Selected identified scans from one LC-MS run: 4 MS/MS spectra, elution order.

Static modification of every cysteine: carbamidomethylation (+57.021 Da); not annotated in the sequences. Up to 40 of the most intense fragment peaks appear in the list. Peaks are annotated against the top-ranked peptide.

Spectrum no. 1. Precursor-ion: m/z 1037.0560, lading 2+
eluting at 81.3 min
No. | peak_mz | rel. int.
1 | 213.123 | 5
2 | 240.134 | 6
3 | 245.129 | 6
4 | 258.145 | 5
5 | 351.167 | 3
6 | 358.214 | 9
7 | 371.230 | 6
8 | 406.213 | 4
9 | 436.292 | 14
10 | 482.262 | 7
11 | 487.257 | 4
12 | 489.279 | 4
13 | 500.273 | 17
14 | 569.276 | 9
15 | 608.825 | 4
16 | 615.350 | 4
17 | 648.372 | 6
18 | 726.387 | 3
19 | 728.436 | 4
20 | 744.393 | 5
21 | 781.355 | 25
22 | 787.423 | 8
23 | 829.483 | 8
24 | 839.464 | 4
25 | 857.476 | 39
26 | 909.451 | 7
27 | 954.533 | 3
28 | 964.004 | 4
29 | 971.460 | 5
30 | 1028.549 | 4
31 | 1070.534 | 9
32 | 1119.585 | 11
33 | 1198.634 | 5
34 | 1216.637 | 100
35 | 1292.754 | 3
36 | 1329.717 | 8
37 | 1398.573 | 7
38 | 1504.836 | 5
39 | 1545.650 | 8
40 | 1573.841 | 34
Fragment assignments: 406.213 -> y3 +CVK, 569.276 -> y4 +Y, 781.355 -> y6 +PD, 909.451 -> y7 +K, 1119.585 -> y9 +PL, 1216.637 -> y10 +P, 608.825 -> y10^2, 1329.717 -> y11 +L, 1573.841 -> y13 +PF, 787.423 -> y13^2, 258.145 -> b2 +KE, 371.230 -> b3 +I, 500.273 -> b4 +E, 744.393 -> b6 +PF, 857.476 -> b7 +L, 954.533 -> b8 +P, 1292.754 -> b11 +PLK, 1504.836 -> b13 +PD, 964.004 -> b16^2 +YCV, 1198.634 -> y10-H2O, 240.134 -> b2-H2O, 482.262 -> b4-H2O, 726.387 -> b6-H2O, 839.464 -> b7-H2O, 829.483 -> a7, 1028.549 -> prec-NH3^2, 245.129 -> PF internal, 358.214 -> PFL internal, 436.292 -> PPLK internal, 487.257 -> IEPF internal, 648.372 -> PPLKPD internal
Candidate: KEIEPFLPPLKPDYCVK, very strong

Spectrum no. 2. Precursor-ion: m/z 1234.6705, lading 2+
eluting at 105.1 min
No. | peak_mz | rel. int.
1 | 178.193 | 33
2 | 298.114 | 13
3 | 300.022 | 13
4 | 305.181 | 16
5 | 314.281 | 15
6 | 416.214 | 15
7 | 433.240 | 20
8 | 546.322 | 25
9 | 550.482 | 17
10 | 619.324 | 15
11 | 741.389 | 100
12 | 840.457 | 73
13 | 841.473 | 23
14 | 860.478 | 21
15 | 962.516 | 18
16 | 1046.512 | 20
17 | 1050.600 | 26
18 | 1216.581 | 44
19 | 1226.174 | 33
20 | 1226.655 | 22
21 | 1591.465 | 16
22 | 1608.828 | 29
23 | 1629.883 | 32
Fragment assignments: 305.181 -> y3 +SAK, 433.240 -> y4 +Q, 546.322 -> y5 +L, 860.478 -> y8 +SQV, 741.389 -> b7, 840.457 -> b8 +V, 1050.600 -> b10 +PL, 416.214 -> y4-NH3
Candidate: VALRGEDVPLTEQTVSQVLQSAK, strong

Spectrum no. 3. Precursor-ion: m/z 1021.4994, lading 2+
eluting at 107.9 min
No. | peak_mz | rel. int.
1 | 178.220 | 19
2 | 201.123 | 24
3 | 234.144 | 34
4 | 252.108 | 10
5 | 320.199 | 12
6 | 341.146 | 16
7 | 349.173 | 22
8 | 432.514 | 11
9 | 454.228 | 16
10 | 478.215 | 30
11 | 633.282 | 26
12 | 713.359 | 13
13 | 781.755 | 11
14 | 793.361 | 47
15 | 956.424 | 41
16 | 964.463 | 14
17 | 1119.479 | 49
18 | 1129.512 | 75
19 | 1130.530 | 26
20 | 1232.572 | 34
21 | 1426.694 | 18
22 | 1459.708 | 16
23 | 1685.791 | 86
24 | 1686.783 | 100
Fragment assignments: 234.144 -> y2 +SK, 349.173 -> y3 +D, 478.215 -> y4 +E, 793.361 -> y7 +SLD, 956.424 -> y8 +Y, 1119.479 -> y9 +Y, 1232.572 -> y10 +L, 1459.708 -> y12 +NL, 1685.791 -> y14 +PE, 201.123 -> a2, 341.146 -> PEN internal, 454.228 -> PENL internal, 1686.783 -> y14 M+1
Candidate: DLKPENLLYYSLDEDSK, very strong

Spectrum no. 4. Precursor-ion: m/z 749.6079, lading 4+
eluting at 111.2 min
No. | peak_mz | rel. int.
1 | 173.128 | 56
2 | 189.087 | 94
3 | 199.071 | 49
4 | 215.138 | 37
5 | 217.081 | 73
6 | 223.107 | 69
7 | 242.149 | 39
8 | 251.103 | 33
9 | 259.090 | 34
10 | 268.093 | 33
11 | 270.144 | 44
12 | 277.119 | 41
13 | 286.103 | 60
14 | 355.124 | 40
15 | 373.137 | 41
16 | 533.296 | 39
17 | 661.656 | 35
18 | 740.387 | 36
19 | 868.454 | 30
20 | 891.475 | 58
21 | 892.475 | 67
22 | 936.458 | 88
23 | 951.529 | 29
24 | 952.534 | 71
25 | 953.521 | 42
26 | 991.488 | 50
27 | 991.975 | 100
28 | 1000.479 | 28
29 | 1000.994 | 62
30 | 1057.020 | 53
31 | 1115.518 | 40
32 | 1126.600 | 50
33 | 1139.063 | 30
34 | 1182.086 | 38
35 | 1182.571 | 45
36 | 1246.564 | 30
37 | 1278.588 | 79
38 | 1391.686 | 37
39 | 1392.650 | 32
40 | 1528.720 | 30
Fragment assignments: 533.296 -> y4, 1115.518 -> y9, 1278.588 -> y10 +Y, 1391.686 -> y11 +L, 1528.720 -> y12 +H, 936.458 -> y15^2 +TEL, 1000.479 -> y16^2 +Q, 1057.020 -> y17^2 +L, 1182.086 -> y19^2 +SY, 217.081 -> b2 +DT, 991.488 -> b17^2, 991.975 -> y16-NH3^2, 199.071 -> b2-H2O, 286.103 -> b3-H2O, 373.137 -> b4-H2O, 189.087 -> a2, 223.107 -> SY-CO internal, 242.149 -> LQ internal, 251.103 -> SY internal, 259.090 -> EE internal
Candidate: DTSSLESYLQTELHLYTEQSHKEEK, strong

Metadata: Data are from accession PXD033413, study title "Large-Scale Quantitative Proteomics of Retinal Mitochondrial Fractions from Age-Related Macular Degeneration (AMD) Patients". Sample species: Homo sapiens. Recorded for this sample: material: retinal pigment epithelium, organelle-enriched fraction; clinical group: early AMD (Minnesota Grading System stage 2). The proteins had been digested by trypsin. Acquisition was done on Orbitrap Fusion Lumos.